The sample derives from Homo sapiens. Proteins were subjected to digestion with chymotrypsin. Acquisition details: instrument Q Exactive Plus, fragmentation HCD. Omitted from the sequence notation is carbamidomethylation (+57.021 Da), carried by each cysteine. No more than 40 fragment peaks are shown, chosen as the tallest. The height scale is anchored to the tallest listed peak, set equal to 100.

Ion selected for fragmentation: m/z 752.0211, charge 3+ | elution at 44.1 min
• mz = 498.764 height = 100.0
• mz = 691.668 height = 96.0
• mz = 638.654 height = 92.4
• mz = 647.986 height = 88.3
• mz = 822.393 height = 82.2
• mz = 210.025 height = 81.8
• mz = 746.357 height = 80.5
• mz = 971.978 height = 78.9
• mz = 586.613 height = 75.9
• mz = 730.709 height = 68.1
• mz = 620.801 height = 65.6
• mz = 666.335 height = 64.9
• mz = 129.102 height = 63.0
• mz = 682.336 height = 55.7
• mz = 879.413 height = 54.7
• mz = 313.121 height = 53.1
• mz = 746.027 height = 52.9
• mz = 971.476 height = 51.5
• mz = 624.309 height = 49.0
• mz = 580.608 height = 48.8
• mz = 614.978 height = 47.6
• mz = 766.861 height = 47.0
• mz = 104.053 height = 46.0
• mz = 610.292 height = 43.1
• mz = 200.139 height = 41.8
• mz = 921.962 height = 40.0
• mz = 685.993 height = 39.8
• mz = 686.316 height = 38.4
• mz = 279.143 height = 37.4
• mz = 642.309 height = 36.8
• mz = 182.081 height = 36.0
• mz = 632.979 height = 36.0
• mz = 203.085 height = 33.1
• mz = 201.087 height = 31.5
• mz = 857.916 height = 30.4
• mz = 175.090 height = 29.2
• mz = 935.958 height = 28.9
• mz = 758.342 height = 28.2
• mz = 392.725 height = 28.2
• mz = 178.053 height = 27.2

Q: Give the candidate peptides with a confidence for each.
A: ERRDVKPDEDMSGKNIAMY (prob. 99%)

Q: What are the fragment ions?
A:
182.081  y1 +Y
313.121  y2 +M
279.143  b4 2+
392.725  b6 2+ +VK
498.764  b8 2+ +PD
620.801  b10 2+ +ED
686.316  b11 2+ +M
758.342  b13 2+ +SG
822.393  b14 2+ +K
879.413  b15 2+ +N
935.958  b16 2+ +I
971.476  b17 2+ +A
746.027  p-H2O 3+
104.053  immonium M
746.357  p-H2O 3+ isotope
971.978  b17 2+ isotope